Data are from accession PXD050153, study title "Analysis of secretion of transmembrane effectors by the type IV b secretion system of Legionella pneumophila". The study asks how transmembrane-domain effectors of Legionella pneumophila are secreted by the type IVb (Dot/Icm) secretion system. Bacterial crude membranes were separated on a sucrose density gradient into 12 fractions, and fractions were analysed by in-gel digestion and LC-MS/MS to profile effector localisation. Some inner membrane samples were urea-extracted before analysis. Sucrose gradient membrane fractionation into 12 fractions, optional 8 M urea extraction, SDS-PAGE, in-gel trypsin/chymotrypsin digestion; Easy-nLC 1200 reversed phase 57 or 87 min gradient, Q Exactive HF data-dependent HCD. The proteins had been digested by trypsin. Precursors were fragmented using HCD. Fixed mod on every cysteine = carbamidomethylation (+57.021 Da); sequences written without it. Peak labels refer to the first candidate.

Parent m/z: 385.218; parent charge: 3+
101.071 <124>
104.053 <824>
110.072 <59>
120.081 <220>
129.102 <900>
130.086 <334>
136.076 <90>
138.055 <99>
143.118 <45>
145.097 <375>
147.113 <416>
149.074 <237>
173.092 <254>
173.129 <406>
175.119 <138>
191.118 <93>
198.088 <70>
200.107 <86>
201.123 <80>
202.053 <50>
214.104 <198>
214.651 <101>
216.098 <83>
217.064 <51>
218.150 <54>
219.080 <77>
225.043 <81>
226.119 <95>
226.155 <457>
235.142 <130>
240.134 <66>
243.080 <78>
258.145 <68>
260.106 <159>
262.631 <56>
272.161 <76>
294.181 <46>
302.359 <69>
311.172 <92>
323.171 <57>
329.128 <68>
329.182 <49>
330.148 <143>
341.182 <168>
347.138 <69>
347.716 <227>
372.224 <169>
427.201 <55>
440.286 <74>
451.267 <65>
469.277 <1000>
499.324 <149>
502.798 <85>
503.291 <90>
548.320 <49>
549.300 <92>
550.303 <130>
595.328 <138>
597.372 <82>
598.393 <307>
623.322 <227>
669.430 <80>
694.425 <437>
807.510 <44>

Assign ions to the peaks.
101.071 [imm. Q], 104.053 [imm. M], 129.102 [y1-H2O], 130.086 [y1-NH3], 147.113 [y1], 235.142 [y4 2+], 243.080 [b2-NH3], 258.145 [y2-NH3], 260.106 [b2], 311.172 [internal-QSL-H2O], 323.171 [internal-PPQ], 329.128 [b3-H2O], 329.182 [internal-QSL], 347.138 [b3], 347.716 [y6 2+], 372.224 [y3], 451.267 [y4-H2O], 469.277 [y4], 502.798 [y9-H2O 2+], 503.291 [y9-NH3 2+], 548.320 [internal-PKPPQ], 597.372 [y5], 694.425 [y6], 807.510 [y7]

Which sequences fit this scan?
MQSLPKPPQK (confident)

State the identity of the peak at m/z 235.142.
The ion observed at m/z 235.142 is y4 2+. It represents the last 4 residues (PPQK), charge 2+.